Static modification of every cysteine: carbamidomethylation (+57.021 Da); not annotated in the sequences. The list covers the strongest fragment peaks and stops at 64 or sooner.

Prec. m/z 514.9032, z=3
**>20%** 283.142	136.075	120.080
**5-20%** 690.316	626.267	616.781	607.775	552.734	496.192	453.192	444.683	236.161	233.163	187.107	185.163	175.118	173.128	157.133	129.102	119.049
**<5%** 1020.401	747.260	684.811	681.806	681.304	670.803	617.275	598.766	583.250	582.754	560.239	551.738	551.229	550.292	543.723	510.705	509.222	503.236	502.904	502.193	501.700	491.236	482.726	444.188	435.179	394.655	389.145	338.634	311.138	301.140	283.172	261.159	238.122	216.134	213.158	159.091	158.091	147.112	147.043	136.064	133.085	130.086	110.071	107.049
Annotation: 147.112 (y1 +K), 1020.401 (y9), 510.705 (y9²⁺), 560.239 (y10²⁺ +V), 616.781 (y11²⁺ +I), 690.316 (y12²⁺ +F), 311.138 (b2 +YF), 129.102 (y1-H2O), 130.086 (y1-NH3), 216.134 (y2-H2O), 501.700 (y9-H2O²⁺), 502.193 (y9-NH3²⁺), 551.229 (y10-H2O²⁺), 607.775 (y11-H2O²⁺), 681.304 (y12-H2O²⁺), 681.806 (y12-NH3²⁺), 283.142 (a2), 509.222 (prec-NH3³⁺), 185.163 (int IV-CO), 213.158 (int IV), 233.163 (int FI-CO), 261.159 (int FI), 120.080 (immonium F), 136.075 (immonium Y), 159.091 (immonium W)
Interpretation: YFIVDVGGWFSSK + a calcium ion in place of two protons (+37.947 Da) (site open) - 0.35; anything else - 0.65
Measured neutral mass: 1541.688 Da

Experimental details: Protein cleavage by trypsin. Mass spectrometer Q Exactive, fragmentation HCD.